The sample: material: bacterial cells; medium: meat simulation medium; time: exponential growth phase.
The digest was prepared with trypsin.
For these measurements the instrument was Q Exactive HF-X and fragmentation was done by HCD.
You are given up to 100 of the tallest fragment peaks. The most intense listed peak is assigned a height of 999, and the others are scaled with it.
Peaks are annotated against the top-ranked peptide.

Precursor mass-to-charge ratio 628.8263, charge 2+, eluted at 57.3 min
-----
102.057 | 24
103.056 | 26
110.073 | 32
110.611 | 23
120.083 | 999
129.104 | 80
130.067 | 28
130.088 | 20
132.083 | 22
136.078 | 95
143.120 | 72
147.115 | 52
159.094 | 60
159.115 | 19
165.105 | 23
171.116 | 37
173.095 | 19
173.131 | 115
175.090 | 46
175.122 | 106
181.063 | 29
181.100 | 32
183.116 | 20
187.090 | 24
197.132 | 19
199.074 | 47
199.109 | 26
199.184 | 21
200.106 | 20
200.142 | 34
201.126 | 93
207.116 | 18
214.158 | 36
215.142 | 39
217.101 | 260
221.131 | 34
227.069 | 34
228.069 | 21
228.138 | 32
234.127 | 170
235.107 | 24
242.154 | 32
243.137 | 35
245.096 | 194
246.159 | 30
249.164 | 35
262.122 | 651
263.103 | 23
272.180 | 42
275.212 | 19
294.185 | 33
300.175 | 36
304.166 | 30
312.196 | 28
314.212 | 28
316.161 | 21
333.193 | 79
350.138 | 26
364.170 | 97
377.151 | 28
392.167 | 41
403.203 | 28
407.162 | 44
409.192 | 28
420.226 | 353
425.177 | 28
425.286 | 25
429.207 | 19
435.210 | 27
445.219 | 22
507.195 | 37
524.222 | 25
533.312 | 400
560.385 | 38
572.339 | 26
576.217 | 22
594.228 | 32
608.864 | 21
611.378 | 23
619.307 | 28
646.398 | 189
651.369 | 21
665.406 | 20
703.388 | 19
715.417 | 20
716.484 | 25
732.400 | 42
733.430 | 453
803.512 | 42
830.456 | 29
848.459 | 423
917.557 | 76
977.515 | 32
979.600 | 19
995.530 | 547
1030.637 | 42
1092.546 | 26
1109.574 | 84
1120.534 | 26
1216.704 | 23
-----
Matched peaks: 175.122 = y(1); 246.159 = y(2); 333.193 = y(3); 420.226 = y(4); 533.312 = y(5); 646.398 = y(6); 733.430 = y(7); 848.459 = y(8); 995.530 = y(9); 1109.574 = y(10); 262.122 = b(2); 409.192 = b(3); 524.222 = b(4); 403.203 = y(4)-NH3; 715.417 = y(7)-H2O; 830.456 = y(8)-H2O; 977.515 = y(9)-H2O; 1092.546 = y(10)-NH3; 245.096 = b(2)-NH3; 392.167 = b(3)-NH3; 507.195 = b(4)-NH3; 594.228 = b(5)-NH3; 234.127 = a(2); 173.131 = int SL-CO; 183.116 = int SL-H2O; 201.126 = int SL; 314.212 = int SLI; 350.138 = int FDS; 377.151 = int NFD; 120.083 = immonium F
Proposed sequence: FNFDSLISSAR, firm, 99%
Elemental formula: C56H85N15O18; Monoisotopic mass: 1255.6197 Da; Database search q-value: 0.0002; Source protein: DNA mismatch repair protein MutL (mutL, A0A2X0S420); Protein positions: 352-362; Organism: Brochothrix thermosphacta; Measured neutral mass: 1255.638 Da
Another precursor seems to contribute: EDPTLLWINSGVATLKK, charge 3, m/z 629.03; its peaks: 147.115 = y(1); 275.212 = y(2); 560.385 = y(5); 803.512 = y(8); 917.557 = y(9); 1030.637 = y(10)